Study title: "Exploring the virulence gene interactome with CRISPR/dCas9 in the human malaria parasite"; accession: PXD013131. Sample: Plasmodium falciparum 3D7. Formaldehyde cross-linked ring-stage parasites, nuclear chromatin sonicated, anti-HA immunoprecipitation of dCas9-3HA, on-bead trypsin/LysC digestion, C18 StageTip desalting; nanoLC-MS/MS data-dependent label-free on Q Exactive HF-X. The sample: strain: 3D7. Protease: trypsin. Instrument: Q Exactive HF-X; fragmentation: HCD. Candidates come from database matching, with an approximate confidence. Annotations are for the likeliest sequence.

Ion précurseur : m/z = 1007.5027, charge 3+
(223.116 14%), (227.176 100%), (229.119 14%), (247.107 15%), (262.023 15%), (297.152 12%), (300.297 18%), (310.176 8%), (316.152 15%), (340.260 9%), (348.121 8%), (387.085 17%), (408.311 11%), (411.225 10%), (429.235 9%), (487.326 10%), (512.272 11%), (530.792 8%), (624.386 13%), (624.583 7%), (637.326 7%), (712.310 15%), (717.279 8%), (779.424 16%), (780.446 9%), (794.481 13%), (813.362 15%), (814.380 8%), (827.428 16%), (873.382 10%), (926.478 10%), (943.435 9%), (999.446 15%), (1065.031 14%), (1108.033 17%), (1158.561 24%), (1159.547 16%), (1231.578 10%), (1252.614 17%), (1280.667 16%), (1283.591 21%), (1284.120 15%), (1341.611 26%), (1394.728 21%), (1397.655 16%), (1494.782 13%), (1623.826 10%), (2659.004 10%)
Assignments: 487.326 is y(4) | 624.386 is y(5) | 794.481 is y(7) | 1394.728 is y(12) | 1108.033 is y(19)^2 | 1158.561 is y(20)^2 | 1283.591 is y(22)^2 | 1397.655 is y(24)^2 | 227.176 is b(2) | 340.260 is b(3) | 1231.578 is y(21)-NH3^2 | 429.235 is int LLDS
First choice: LLLDSYTSNNNYEVDENNKGIHNLLK
Est. probability: 90%
Modified residues: none; Molecular formula: C131H206N36O46; Bond coverage: 9 of 25